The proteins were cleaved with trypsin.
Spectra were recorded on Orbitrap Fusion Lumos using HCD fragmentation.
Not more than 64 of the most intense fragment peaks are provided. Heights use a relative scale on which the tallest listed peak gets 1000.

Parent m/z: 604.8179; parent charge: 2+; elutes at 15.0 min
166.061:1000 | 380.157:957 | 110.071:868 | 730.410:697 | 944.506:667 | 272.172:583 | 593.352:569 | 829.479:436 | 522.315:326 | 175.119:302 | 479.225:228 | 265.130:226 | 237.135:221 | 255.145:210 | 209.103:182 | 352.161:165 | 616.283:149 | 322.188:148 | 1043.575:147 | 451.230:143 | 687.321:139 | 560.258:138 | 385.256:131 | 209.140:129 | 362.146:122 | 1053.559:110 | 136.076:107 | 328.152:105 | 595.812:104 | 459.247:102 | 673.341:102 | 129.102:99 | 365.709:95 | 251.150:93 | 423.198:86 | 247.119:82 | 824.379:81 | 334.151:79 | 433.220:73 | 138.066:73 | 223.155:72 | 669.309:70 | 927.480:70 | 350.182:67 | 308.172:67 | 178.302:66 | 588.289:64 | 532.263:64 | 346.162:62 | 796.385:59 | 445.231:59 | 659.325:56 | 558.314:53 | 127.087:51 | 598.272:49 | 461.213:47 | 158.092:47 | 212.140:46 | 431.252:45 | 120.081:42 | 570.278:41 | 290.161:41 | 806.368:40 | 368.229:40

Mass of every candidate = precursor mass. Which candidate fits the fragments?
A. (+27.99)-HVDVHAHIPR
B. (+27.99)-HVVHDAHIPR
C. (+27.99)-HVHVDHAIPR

Candidate A, (+27.99)-HVDVHAHIPR. Matched b and y ions stand at 17 for A, 12 for B and 10 for C.

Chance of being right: 0.90
Annotation: 110.071 = immonium H, 138.066 = a1, 158.092 = y1-NH3, 166.061 = b1, 175.119 = y1, 209.103 = HA internal, 223.155 = HI-CO internal, 237.135 = a2, 247.119 = b2-H2O, 251.150 = HI internal, 255.145 = y2-NH3, 265.130 = b2, 272.172 = y2, 308.172 = VHA internal, 322.188 = AHI internal, 346.162 = HAH internal, 352.161 = a3, 362.146 = b3-H2O, 365.709 = y6²⁺, 368.229 = y3-NH3, 380.157 = b3, 385.256 = y3, 423.198 = DVHA internal, 445.231 = VHAH internal, 451.230 = a4, 459.247 = HAHI internal, 461.213 = b4-H2O, 479.225 = b4, 522.315 = y4, 588.289 = a5, 593.352 = y5, 595.812 = precursor-H2O²⁺, 598.272 = b5-H2O, 616.283 = b5, 659.325 = a6, 669.309 = b6-H2O, 687.321 = b6, 730.410 = y6, 796.385 = a7, 806.368 = b7-H2O, 824.379 = b7, 829.479 = y7, 927.480 = y8-NH3, 944.506 = y8, 1043.575 = y9